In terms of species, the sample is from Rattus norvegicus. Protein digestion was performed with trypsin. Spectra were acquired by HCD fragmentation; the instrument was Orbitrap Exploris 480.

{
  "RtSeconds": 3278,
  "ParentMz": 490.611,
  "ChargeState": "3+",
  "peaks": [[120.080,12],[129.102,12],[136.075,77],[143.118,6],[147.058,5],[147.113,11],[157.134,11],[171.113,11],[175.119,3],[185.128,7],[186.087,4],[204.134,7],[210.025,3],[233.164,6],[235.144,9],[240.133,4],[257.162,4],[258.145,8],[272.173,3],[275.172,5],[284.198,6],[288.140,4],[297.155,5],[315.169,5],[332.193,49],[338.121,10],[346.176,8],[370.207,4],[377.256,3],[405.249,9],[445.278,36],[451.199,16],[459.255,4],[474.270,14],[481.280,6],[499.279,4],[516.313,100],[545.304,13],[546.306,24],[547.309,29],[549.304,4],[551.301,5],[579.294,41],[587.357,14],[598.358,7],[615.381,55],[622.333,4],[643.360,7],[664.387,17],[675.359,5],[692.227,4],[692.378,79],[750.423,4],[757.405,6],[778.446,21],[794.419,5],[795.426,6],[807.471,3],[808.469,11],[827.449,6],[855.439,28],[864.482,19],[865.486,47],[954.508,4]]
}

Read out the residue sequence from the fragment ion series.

The precursor is at m/z 490.611, its charge is 3+, and its neutral mass is 1468.811 Da.

y ions: C-terminus first, starting mass water plus a proton (19.018):
y1 147.113: +128.095 = K
y2 275.172: +128.059 = Q
y3 332.193: +57.021 = G
y4 445.278: +113.085 = L/I
y5 516.313: +71.035 = A
y6 615.381: +99.068 = V
y7 778.446: +163.065 = Y
Intact peptide (MH+) less the final y ion: 691.37 = unidentified residues

b series | from N-terminus | start H+ (1.007):
b? 405.249: +404.242 = unidentified residues
b? 579.294: +174.045 = a mass that would fit S + S
b? 692.378: +113.084 = L/I
b? 855.439: +163.061 = Y
b? 954.508: +99.069 = V

Putting the steps together: <gap 404.242><gap 174.045>LYVALGQK. This is not a full sequence. I and L are not distinguished.

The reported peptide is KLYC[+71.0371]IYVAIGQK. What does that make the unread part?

The gap of 404.242 is KLY, calculated 404.242.
The gap of 174.045 is C[+71.0371], calculated 174.046.
Total: 1468.811 Da calculated, 1468.811 Da from the precursor.

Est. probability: 0.90
Peak annotations: y1-H2O at 129.102 | immonium Y at 136.075 | int VA-CO at 143.118 | y1 at 147.113 | int AI-CO at 157.134 | int VA at 171.113 | int AI at 185.128 | int GQ at 186.087 | y2-H2O at 257.162 | y2-NH3 at 258.145 | y2 at 275.172 | int VAI at 284.198 | y3-NH3 at 315.169 | y3 at 332.193 | int AIGQ at 370.207 | a3 at 377.256 | b3 at 405.249 | y4 at 445.278 | int LYC[+71.0371] at 451.199 | y5 at 516.313 | a4 at 551.301 | b4 at 579.294 | y6-NH3 at 598.358 | y6 at 615.381 | a5 at 664.387 | b5 at 692.378 | y7 at 778.446 | a6 at 827.449 | b6 at 855.439 | b7 at 954.508